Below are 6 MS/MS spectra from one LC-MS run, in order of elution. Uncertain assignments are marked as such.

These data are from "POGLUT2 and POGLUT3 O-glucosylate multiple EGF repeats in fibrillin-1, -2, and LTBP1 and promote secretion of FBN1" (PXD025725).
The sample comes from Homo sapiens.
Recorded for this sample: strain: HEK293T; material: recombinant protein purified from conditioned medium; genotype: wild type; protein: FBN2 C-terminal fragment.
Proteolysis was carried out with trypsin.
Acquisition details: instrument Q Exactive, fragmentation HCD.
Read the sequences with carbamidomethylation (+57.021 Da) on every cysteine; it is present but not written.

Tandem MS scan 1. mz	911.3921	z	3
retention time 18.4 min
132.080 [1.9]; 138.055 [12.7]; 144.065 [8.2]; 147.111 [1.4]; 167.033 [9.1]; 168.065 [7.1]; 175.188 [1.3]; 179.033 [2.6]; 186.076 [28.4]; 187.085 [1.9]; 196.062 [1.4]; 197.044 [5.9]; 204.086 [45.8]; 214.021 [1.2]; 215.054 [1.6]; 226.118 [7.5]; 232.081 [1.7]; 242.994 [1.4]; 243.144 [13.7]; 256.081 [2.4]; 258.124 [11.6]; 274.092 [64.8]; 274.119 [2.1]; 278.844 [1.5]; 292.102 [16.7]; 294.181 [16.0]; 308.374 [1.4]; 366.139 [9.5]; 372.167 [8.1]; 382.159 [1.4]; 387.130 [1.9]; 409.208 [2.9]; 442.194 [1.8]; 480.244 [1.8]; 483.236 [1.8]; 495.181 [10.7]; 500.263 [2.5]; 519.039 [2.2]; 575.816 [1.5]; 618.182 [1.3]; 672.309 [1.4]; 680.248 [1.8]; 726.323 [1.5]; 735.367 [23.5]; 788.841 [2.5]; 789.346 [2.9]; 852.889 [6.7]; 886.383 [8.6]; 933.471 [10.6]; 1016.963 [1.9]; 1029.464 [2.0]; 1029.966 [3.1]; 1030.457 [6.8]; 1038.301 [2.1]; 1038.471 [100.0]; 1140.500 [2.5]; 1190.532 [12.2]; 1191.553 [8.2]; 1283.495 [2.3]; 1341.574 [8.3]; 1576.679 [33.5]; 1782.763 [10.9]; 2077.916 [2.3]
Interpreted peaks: Y0++ at 1038.47, oxonium NeuAc-H2O at 274.09, oxonium HexNAc at 204.09, y14 at 1576.68, oxonium HexNAc-H2O at 186.08, y7 at 735.37, oxonium NeuAc at 292.10, y2 at 294.18, int NK at 243.14, oxonium HexNAc fragment at 138.06, b2 at 258.12, b16 at 1782.76, y9 at 933.47, oxonium HexHexNAc at 366.14, b7 at 886.38, b11 at 1341.57, oxonium HexNAc fragment at 144.07, b3 at 372.17, oxonium HexNAc-2H2O at 168.07, y15++ at 852.89, y14++ isotope at 789.35, y3 at 409.21, b4 at 500.26, y14++ at 788.84, int PCE at 387.13, y4 at 480.24, b4-NH3 at 483.24, int PGTAD at 442.19, y1 at 147.11
First choice: AWNKPCEPCPTPGTADFK with O-linked sugar of composition HexNAc1Hex1NeuAc1 (+656.228 Da); the site is not settled [strong]

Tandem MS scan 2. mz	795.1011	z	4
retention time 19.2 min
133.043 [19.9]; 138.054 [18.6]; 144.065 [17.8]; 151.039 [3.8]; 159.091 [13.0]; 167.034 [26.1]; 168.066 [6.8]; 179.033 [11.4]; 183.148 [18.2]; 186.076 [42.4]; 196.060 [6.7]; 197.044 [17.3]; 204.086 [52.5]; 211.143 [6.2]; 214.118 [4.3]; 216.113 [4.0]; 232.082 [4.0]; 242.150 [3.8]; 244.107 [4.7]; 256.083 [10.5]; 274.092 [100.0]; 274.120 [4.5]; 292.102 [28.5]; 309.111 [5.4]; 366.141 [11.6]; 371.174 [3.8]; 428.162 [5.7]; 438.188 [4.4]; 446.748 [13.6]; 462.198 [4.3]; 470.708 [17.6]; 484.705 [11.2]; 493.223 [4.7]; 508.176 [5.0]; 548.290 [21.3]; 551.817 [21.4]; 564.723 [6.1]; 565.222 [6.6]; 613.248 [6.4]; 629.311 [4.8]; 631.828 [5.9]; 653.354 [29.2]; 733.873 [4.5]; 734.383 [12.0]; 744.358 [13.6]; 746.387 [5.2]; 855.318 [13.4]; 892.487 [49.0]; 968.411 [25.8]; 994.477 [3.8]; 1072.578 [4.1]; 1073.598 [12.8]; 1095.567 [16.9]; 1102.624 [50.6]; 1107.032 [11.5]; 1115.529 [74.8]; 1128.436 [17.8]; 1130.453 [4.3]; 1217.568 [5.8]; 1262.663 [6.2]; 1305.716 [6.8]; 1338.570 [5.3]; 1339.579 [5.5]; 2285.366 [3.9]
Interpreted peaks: none
First choice: none found

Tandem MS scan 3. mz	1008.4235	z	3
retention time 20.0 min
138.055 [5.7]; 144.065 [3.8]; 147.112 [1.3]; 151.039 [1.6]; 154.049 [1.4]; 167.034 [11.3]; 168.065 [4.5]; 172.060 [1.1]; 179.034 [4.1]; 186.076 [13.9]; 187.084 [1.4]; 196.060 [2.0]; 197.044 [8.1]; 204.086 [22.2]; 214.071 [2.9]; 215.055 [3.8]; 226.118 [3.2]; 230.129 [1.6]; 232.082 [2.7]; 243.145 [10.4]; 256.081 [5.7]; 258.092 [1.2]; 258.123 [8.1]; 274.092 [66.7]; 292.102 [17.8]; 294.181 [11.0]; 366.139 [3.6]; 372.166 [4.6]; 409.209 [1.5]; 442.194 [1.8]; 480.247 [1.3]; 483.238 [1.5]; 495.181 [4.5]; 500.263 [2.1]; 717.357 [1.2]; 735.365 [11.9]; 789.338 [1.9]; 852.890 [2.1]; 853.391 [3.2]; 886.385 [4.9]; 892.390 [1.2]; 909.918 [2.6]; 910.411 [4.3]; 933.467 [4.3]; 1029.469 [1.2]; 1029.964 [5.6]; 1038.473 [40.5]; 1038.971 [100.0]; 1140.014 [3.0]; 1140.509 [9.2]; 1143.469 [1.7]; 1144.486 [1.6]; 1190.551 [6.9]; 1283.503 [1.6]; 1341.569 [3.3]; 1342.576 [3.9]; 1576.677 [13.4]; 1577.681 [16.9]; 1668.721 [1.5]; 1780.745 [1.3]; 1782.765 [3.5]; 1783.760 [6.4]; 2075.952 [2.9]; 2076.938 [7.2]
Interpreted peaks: oxonium NeuAc-H2O at 274.09, Y0++ at 1038.47, oxonium HexNAc at 204.09, oxonium NeuAc at 292.10, y14 isotope at 1577.68, oxonium HexNAc-H2O at 186.08, y14 at 1576.68, y7 at 735.37, y2 at 294.18, int NK at 243.15, b2 at 258.12, y11 at 1190.55, b16 isotope at 1783.76, oxonium HexNAc fragment at 138.06, b7 at 886.39, b3 at 372.17, oxonium HexNAc-2H2O at 168.07, y9 at 933.47, b11 isotope at 1342.58, oxonium HexNAc fragment at 144.07, oxonium HexHexNAc at 366.14, b16 at 1782.77, b11 at 1341.57, y15++ isotope at 853.39, Y1++ at 1140.01, y16++ at 909.92, y15++ at 852.89, b4 at 500.26, int PGTAD at 442.19, b9 at 1143.47, a2 at 230.13, y3 at 409.21, b4-NH3 at 483.24, y4 at 480.25, y1 at 147.11, int PC at 258.09, y7-H2O at 717.36
First choice: AWNKPCEPCPTPGTADFK + O-linked sugar of composition HexNAc1Hex1NeuAc2 (+947.323 Da) (site open) [strong]

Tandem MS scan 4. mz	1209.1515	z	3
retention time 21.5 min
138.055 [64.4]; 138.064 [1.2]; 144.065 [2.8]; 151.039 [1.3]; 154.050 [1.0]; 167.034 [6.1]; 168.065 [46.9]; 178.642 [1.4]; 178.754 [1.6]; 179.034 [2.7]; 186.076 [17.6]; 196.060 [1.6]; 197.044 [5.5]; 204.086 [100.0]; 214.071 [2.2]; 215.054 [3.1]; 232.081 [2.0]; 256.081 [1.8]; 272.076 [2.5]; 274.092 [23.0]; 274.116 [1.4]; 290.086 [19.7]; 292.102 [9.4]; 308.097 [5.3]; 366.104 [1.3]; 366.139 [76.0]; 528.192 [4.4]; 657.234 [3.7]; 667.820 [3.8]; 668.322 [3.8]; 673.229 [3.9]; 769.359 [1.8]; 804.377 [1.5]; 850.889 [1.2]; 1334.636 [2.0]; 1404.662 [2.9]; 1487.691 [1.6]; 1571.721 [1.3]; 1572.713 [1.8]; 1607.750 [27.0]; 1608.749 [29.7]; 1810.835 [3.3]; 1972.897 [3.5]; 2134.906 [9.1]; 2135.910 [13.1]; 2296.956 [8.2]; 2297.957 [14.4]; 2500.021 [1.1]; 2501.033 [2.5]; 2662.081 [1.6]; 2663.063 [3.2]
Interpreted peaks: none
First choice: unknown

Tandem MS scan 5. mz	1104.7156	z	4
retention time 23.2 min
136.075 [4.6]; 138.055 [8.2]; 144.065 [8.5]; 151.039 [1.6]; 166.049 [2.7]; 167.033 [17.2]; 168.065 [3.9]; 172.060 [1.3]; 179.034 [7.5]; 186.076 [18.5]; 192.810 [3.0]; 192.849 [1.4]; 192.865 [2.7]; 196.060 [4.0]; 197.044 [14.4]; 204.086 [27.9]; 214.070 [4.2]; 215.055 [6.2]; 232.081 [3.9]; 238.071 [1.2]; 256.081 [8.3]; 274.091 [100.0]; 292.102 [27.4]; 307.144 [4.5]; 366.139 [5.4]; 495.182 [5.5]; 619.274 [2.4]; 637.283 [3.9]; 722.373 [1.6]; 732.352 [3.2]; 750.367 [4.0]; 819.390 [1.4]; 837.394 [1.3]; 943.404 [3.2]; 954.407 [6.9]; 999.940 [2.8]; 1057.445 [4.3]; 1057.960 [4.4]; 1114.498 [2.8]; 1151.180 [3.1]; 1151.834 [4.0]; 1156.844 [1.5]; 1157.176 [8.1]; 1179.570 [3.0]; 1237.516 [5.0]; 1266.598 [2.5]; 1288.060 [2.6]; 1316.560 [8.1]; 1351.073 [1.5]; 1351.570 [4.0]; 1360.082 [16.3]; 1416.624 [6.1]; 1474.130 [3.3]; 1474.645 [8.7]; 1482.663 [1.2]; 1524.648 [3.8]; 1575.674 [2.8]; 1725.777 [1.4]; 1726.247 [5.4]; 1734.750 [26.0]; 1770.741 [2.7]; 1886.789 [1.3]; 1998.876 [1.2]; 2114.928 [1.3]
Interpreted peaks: oxonium NeuAc-H2O at 274.09, oxonium HexNAc at 204.09, oxonium NeuAc at 292.10, Y0++ at 1734.75, oxonium HexNAc-H2O at 186.08, y23++ at 1360.08, oxonium HexNAc fragment at 144.07, oxonium HexNAc fragment at 138.06, y22++ at 1316.56, y7 at 954.41, y24++ at 1416.62, oxonium HexHexNAc at 366.14, y20++ at 1237.52, imm(Y) at 136.08, y2 at 307.14, y17++ at 1057.45, b7 at 750.37, y23-NH3++ at 1351.57, oxonium HexNAc-2H2O at 168.07, b6 at 637.28, y26++ at 1524.65, y25++ at 1474.13, b7-H2O at 732.35, y15++ at 943.40, y9 at 1179.57, y16++ at 999.94, y14 at 1770.74, y21++ at 1288.06, y10 at 1266.60, b6-H2O at 619.27, a7 at 722.37, y23-H2O++ at 1351.07, Y0+++ at 1156.84, b8-H2O at 819.39, b8 at 837.39, y16 at 1998.88
First choice: VGYTTDISGTSCIDLDECSQSPKPCNYICK with O-linked sugar of composition HexNAc1Hex1NeuAc2 (+947.323 Da); the site is not settled [strong]

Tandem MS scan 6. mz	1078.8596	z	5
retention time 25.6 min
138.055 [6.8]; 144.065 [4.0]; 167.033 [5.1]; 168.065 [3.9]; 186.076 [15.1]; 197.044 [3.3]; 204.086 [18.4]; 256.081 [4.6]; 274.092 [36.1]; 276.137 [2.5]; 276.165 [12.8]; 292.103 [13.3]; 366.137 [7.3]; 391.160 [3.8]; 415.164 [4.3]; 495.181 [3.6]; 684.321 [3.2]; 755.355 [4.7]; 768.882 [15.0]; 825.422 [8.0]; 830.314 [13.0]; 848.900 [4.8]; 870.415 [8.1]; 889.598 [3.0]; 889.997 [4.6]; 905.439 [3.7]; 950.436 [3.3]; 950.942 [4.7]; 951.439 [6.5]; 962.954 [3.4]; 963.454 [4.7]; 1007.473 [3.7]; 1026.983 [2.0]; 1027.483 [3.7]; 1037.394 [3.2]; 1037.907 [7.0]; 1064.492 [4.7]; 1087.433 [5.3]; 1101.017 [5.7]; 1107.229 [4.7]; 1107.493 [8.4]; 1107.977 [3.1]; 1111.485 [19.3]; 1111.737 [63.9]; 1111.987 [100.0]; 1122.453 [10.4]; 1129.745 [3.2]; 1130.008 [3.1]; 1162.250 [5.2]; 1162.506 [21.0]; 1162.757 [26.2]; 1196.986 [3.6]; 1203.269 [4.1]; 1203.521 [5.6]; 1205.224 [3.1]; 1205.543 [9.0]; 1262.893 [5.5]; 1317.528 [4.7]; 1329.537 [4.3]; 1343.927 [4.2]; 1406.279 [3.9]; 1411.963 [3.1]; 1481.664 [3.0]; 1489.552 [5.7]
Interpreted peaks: none
First choice: unknown